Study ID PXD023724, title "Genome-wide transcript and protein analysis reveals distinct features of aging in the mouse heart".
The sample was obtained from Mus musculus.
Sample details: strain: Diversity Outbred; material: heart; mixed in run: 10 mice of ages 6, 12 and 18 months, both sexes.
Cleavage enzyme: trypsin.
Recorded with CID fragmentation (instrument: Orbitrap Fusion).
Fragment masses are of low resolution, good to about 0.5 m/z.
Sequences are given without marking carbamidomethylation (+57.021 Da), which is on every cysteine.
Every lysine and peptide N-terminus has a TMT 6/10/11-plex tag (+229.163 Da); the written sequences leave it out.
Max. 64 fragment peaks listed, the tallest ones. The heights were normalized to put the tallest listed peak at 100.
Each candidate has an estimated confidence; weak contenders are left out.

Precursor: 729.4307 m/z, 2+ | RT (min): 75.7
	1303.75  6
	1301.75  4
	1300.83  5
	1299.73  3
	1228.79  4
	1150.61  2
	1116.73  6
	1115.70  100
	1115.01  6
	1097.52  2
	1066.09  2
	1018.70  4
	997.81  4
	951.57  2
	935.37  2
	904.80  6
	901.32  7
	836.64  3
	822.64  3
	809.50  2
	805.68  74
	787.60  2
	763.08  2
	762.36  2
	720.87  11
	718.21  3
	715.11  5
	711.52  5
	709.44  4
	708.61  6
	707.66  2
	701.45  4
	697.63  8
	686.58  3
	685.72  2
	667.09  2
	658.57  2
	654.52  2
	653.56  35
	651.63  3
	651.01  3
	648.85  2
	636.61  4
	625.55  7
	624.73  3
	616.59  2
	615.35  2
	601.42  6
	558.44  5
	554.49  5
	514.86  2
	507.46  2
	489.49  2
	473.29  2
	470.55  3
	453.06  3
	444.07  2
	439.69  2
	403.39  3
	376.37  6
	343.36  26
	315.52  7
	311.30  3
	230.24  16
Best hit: LPNVPGSGMK
Match probability: 99%
Other possibilities: none in contention
Mods: only the fixed ones | Molecular formula: C59[13C]8H114N14[15N]2O17S | Bonds covered: 8 of 9 | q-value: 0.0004 | Species: Mus musculus | Measured neutral mass: 1456.847 Da
Peak assignments:
- 376.37: y1 +K
- 507.46: y2 +M
- 651.63: y4 +SG
- 708.61: y5 +G
- 805.68: y6 +P
- 403.39: y6++
- 453.06: y7++ +V
- 1018.70: y8 +N
- 1115.70: y9 +P
- 558.44: y9++
- 343.36: b1 +L
- 554.49: b3 +PN
- 653.56: b4 +V
- 489.49: y2-H2O
- 787.60: y6-H2O
- 636.61: b4-NH3
- 315.52: a1
- 625.55: a4
- 720.87: parent-H2O++
- 654.52: b4 isotope
- 1116.73: y9 isotope